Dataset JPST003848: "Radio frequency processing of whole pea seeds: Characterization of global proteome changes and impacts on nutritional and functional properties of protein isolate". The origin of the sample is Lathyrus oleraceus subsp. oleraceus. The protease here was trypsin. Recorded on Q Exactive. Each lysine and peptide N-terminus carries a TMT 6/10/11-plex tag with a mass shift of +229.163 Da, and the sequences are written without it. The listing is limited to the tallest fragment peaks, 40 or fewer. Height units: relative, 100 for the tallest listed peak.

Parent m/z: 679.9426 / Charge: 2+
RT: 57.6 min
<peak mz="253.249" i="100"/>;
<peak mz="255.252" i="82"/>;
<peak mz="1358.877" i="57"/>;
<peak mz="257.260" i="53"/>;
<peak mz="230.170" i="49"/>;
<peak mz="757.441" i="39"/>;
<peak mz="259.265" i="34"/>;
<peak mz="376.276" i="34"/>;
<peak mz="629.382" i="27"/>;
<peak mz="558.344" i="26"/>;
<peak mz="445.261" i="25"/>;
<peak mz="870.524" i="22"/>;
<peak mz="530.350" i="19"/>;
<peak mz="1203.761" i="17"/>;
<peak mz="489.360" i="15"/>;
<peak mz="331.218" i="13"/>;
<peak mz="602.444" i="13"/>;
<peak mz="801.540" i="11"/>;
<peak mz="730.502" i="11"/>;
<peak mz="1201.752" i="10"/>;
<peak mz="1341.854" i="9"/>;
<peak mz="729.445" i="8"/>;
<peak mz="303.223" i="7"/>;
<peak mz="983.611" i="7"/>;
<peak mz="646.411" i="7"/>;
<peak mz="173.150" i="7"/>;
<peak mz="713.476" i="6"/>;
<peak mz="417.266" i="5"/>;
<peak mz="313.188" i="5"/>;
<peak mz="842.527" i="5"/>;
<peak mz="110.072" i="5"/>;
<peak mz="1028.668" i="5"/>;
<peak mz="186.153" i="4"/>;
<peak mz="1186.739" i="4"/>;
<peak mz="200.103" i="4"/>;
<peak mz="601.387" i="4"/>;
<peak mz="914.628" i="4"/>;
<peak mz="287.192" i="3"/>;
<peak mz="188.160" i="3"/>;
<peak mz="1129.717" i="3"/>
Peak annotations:
intact tag 230.17
a1 303.22
LAQ internal 313.19
b1 331.22
y1 376.28
a2 417.27
b2 445.26
y2 489.36
a3 530.35
b3 558.34
a4 601.39
y3 602.44
b4 629.38
y4-NH3 713.48
a5 729.45
y4 730.50
b5 757.44
y5 801.54
a6 842.53
b6 870.52
y6 914.63
b7 983.61
y7 1028.67
p 1358.88
Peptide: TNLAQLIK 99%
Molecular formula: C56[13C]8H113N13[15N]2O16
Mass error: +0.6 ppm
Backbone bonds with an ion: 7 of 7
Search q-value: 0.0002
Taxon: Pisum sativum